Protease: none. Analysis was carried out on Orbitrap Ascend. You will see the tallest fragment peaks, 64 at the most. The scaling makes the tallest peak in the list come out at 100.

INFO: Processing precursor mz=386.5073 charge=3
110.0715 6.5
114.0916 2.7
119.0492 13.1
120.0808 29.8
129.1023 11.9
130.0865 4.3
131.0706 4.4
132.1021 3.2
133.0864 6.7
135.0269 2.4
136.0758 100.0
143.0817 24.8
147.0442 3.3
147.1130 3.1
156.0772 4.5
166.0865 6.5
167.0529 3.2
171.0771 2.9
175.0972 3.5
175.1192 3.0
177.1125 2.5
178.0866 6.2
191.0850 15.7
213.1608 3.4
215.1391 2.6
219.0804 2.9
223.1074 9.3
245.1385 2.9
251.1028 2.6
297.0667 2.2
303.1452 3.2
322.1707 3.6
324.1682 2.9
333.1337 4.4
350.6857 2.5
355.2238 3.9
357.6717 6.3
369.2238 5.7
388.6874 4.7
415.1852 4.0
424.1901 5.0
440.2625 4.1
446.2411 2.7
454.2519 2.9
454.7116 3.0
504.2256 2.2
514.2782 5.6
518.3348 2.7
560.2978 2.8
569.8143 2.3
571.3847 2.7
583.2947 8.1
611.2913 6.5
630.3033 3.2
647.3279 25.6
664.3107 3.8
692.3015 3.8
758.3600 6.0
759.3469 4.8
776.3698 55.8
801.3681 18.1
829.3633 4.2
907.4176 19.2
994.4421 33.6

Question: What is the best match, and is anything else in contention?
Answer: YSMESRTHF
Assignment confidence: secure, 99%

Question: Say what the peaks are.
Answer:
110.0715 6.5 imm. H
114.0916 2.7 unknown
119.0492 13.1 unknown
120.0808 29.8 imm. F
129.1023 11.9 unknown
130.0865 4.3 unknown
131.0706 4.4 unknown
132.1021 3.2 unknown
133.0864 6.7 unknown
135.0269 2.4 unknown
136.0758 100.0 imm. Y
143.0817 24.8 unknown
147.0442 3.3 unknown
147.1130 3.1 unknown
156.0772 4.5 unknown
166.0865 6.5 y1
167.0529 3.2 unknown
171.0771 2.9 unknown
175.0972 3.5 unknown
175.1192 3.0 unknown
177.1125 2.5 unknown
178.0866 6.2 unknown
191.0850 15.7 SM-CO internal
213.1608 3.4 unknown
215.1391 2.6 unknown
219.0804 2.9 SM internal
223.1074 9.3 a2
245.1385 2.9 unknown
251.1028 2.6 b2
297.0667 2.2 unknown
303.1452 3.2 y2
322.1707 3.6 unknown
324.1682 2.9 y5²⁺
333.1337 4.4 unknown
350.6857 2.5 unknown
355.2238 3.9 unknown
357.6717 6.3 unknown
369.2238 5.7 unknown
388.6874 4.7 y6²⁺
415.1852 4.0 unknown
424.1901 5.0 unknown
440.2625 4.1 unknown
446.2411 2.7 unknown
454.2519 2.9 unknown
454.7116 3.0 unknown
504.2256 2.2 MESR internal
514.2782 5.6 unknown
518.3348 2.7 unknown
560.2978 2.8 y4
569.8143 2.3 unknown
571.3847 2.7 unknown
583.2947 8.1 unknown
611.2913 6.5 unknown
630.3033 3.2 y5-NH3
647.3279 25.6 y5
664.3107 3.8 unknown
692.3015 3.8 unknown
758.3600 6.0 y6-H2O
759.3469 4.8 y6-NH3
776.3698 55.8 y6
801.3681 18.1 unknown
829.3633 4.2 unknown
907.4176 19.2 y7
994.4421 33.6 y8

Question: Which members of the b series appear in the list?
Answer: b2.

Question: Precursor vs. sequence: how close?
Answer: A theoretical m/z of 386.5063 puts the error at +2.5 ppm.

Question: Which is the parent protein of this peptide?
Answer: Tetratricopeptide repeat protein 39A (TTC39A, Q5SRH9), residues 579 to 587.